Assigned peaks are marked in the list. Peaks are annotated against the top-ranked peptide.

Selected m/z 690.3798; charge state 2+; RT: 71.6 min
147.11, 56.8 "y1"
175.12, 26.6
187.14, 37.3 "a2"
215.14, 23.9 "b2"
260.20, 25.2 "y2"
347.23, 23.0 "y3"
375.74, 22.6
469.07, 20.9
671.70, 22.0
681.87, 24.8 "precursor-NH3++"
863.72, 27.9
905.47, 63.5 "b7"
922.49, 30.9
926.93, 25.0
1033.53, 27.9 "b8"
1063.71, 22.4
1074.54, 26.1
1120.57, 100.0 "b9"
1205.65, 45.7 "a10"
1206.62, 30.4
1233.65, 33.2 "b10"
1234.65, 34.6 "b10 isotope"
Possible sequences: {"TIYRELEQSIK": 0.99}
Modifications: none
Theoretical neutral mass: 1378.7456 Da
Precursor mass error: -0.4 ppm
Intensity explained: 66%
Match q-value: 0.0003

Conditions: Species: Mus musculus. Cleavage enzyme: trypsin. For these measurements the instrument was Orbitrap Exploris 480 and fragmentation was done by HCD.